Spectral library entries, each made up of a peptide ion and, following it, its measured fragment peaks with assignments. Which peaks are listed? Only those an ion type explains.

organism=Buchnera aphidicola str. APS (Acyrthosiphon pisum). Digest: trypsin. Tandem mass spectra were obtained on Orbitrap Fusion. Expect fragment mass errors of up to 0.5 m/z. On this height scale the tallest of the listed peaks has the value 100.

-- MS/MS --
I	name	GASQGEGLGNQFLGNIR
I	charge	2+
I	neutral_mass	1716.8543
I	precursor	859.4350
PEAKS
'129.05': 31 b2
'175.09': 39 y1
'198.11': 20 b3-H2O
'216.20': 43 b3
'327.30': 27 b4-NH3
'402.35': 28 y3
'459.30': 61 y4
'512.20': 20 b6-H2O
'513.35': 26 b6-NH3
'572.35': 46 y5
'573.45': 22 y5 isotope
'682.36': 22 b8-H2O
'719.47': 42 y6
'720.46': 25 y6 isotope
'847.64': 28 y7
'850.76': 40 prec-H2O 2+
'961.59': 53 y8
'1018.65': 100 y9
'1019.61': 70 y9 isotope
'1131.74': 23 y10
'1188.72': 78 y11
'1189.68': 46 y11 isotope
'1374.83': 30 y13
ID confidence: almost certain, 99%

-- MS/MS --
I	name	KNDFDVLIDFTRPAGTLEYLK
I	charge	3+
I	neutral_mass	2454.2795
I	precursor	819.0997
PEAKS
'120.19': 49 imm(F)
'129.18': 100 y1-H2O
'136.06': 45 imm(Y)
'147.10': 39 y1
'215.22': 22 a2
'242.15': 21 y2-H2O
'243.20': 21 b2 or y2-NH3
'260.27': 33 y2
'358.13': 32 b3
'423.38': 22 y3
'488.17': 22 b4-NH3
'698.31': 22 y12 2+
'756.30': 24 y13 2+
'812.64': 39 y14 2+
'918.60': 39 y16 2+
'952.74': 22 b17 2+
'975.88': 27 y17 2+
'1016.98': 42 b18 2+
'1049.95': 32 y18 2+
'1107.08': 27 y19 2+
'1164.38': 30 y20 2+
ID confidence: almost certain, 99%

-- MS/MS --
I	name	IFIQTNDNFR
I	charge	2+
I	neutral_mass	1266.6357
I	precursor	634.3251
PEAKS
'120.04': 55 imm(F)
'157.11': 24 y1-H2O
'175.12': 31 y1
'233.16': 100 a2
'261.10': 65 b2
'436.35': 25 y3
'665.30': 21 y5
'766.36': 56 y6
'877.49': 23 y7-NH3
'894.53': 60 y7
'1007.55': 70 y8
'1154.63': 19 y9
ID confidence: almost certain, 99%